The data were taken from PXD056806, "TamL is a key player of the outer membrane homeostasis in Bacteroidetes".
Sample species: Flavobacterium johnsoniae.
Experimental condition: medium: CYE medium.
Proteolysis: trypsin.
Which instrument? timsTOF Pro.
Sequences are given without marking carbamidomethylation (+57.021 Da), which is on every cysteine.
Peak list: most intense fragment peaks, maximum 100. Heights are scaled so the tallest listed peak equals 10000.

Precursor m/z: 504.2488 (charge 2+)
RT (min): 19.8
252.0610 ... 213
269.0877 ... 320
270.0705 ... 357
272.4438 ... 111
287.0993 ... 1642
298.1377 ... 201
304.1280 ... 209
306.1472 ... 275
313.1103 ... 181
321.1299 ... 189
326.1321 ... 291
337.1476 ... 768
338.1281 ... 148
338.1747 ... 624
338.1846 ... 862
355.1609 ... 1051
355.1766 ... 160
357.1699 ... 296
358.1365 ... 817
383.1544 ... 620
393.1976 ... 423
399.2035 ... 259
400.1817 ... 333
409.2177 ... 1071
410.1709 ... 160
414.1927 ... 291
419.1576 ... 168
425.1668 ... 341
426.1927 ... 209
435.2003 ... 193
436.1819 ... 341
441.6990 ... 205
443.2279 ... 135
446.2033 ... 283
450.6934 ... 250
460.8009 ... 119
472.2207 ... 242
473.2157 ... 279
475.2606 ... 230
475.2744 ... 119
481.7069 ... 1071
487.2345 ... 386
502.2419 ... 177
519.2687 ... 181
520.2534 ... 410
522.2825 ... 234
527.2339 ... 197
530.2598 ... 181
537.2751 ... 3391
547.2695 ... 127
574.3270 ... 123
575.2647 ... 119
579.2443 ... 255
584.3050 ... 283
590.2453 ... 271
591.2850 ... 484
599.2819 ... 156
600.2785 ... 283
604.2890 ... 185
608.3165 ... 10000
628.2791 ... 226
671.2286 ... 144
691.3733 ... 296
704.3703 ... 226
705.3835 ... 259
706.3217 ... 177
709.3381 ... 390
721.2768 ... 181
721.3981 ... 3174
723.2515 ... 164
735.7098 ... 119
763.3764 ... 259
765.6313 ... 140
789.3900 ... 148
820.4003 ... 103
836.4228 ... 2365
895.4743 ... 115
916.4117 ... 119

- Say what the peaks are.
  269.09 b3-H2O; 270.07 b3-NH3; 287.10 b3; 338.18 y2; 383.15 b4-NH3; 400.18 b4; 409.22 y3; 519.27 y4-H2O; 520.25 y4-NH3; 537.28 y4; 591.29 y5-NH3; 599.28 b6; 608.32 y5; 704.37 y6-NH3; 721.40 y6; 836.42 y7

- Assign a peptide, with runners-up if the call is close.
  GNDLAQAYR, confident

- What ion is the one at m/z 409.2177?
  It is y3 at m/z 409.2177: the last 3 residues (AYR), charge 1+.